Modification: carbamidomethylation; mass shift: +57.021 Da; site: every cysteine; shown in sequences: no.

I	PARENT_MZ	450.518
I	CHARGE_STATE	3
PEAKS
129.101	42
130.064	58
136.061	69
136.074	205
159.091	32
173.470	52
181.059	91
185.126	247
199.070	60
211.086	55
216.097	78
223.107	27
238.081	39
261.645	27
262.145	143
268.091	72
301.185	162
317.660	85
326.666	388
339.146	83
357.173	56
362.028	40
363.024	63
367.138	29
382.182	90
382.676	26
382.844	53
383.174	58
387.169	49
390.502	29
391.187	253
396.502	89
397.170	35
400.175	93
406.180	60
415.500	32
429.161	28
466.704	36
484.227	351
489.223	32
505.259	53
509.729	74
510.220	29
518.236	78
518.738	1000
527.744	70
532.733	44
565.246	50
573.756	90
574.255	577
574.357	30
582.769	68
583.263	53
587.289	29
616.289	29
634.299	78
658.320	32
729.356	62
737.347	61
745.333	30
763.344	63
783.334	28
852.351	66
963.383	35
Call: SQS[Phospho]WEER[Label:13C(6)15N(4)]GDR[Label:13C(6)15N(4)]
Match confidence: very strong, 99%
Mods: phosphorylation on S3, a heavy SILAC label on R7 and a heavy SILAC label on R10
Elemental formula: C38[13C]12H77N10[15N]8O23P
Share of listed intensity explained: 47%
Cleavages seen: 7 of 9
Protein's organism: Homo sapiens
Precursor neutral mass: 1348.532 Da
Residues the ladder does not order: S1-Q2, G8-D9
Annotated peaks: 159.091 -> Imm-W; 185.126 -> y(1); 199.070 -> b(2)-NH3; 216.097 -> b(2); 262.145 -> y(4)^2; 317.660 -> y(5)-H2O^2; 326.666 -> y(5)^2; 357.173 -> y(3); 382.182 -> y(6)-H2O^2; 382.676 -> y(6)-NH3^2; 391.187 -> y(6)^2; 484.227 -> y(7)^2; 518.738 -> y(8)-H3PO4^2; 582.769 -> y(9)-H3PO4^2; 583.263 -> y(9)-H3PO4^2 M+1

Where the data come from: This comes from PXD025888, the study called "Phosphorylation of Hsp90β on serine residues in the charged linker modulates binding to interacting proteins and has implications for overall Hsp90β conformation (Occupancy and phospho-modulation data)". In terms of species, the sample is from Homo sapiens. The spectra were recorded on Orbitrap Fusion.